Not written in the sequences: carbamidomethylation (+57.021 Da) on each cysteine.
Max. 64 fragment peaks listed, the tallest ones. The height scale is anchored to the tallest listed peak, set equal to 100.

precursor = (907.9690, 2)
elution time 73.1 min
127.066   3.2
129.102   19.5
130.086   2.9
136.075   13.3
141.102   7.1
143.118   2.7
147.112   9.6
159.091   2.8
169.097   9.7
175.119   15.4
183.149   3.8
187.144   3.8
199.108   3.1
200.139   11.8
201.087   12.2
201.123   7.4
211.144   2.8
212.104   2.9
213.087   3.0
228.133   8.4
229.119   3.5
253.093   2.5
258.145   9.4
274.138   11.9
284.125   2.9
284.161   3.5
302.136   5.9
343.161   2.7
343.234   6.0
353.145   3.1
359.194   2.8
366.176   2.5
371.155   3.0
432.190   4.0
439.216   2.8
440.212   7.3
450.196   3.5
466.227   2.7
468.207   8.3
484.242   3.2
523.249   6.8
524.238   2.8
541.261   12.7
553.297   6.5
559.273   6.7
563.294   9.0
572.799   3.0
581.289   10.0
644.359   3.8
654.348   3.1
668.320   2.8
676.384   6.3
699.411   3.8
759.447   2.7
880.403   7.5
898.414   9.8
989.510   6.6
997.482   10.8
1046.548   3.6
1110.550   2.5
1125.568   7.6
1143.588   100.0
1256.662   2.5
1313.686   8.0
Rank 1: AETSLGIPGPSEISTEVK
Estimated probability: 99%
Modified residues: none
Chemical formula: C78H131N19O30
Monoisotopic mass: 1813.9309 Da
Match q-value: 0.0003
Source protein: Protein FAM114A2 (FAM114A2, Q9NRY5)
Precursor neutral mass: 1813.923 Da
What each peak is:
* 129.102 = y(1)-H2O+
* 130.086 = y(1)-NH3+
* 147.112 = y(1)+
* 183.149 = internal IP-CO
* 201.087 = b(2)+
* 201.123 = internal SL
* 211.144 = internal IP
* 229.119 = internal EV
* 258.145 = internal SLG
* 274.138 = a(3)+
* 284.125 = b(3)-H2O+
* 302.136 = b(3)+
* 359.194 = internal TSLG
* 371.155 = b(4)-H2O+
* 468.207 = internal PGPSE
* 484.242 = b(5)-H2O+
* 541.261 = b(6)-H2O+
* 559.273 = b(6)+
* 563.294 = y(5)+
* 581.289 = internal PGPSEI
* 654.348 = b(7)-H2O+
* 676.384 = y(6)+
* 989.510 = y(9)+
* 1046.548 = y(10)+
* 1125.568 = y(11)-H2O+
* 1143.588 = y(11)+
* 1256.662 = y(12)+
* 1313.686 = y(13)+

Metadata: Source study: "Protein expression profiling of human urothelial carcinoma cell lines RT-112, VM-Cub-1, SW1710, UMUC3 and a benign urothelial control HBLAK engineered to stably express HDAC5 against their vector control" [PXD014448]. Organism of origin: Homo sapiens. Conditions of this sample: strain: UM-UC-3; material: cultured cells; genotype: HDAC5 overexpression (lentiviral); health: urothelial carcinoma; medium: DMEM GlutaMAX with 10% fetal calf serum. The sample was digested using trypsin. Peptides were fragmented with HCD and the spectra were recorded on Q Exactive.